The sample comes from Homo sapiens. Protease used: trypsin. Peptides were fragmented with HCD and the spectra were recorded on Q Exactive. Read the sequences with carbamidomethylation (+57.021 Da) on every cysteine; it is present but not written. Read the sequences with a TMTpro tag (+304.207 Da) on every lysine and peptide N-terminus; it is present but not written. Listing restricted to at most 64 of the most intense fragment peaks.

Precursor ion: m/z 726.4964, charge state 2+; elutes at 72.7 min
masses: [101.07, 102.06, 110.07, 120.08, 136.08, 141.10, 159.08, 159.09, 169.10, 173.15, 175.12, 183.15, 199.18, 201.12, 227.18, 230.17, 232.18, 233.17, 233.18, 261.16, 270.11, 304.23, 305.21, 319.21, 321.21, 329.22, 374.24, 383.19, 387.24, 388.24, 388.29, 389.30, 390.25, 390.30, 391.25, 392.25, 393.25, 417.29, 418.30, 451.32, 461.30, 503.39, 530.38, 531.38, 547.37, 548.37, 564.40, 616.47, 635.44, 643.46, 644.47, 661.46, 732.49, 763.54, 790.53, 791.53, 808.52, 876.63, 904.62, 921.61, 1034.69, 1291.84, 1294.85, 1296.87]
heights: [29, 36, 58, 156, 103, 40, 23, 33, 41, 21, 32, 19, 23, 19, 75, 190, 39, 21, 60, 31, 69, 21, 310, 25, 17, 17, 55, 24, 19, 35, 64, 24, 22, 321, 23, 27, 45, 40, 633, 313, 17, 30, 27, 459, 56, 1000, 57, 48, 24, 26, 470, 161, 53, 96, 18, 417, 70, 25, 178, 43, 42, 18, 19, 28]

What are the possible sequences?
ILLFLPK (99%)

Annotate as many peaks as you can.
120.08	Imm-F
199.18	int(LL-CO)
227.18	int(LL)
233.17	int(LF-CO)
261.16	int(LF)
305.21	tag ion
374.24	int(LLF)
390.30	a1
418.30	b1
451.32	y1
461.30	y5++
503.39	a2
531.38	b2
548.37	y2
616.47	a3
644.47	b3
661.46	y3
763.54	a4
791.53	b4
808.52	y4
876.63	a5
904.62	b5
921.61	y5
1034.69	y6

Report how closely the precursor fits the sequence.
The computed m/z is 726.4959; the error is therefore +0.7 ppm.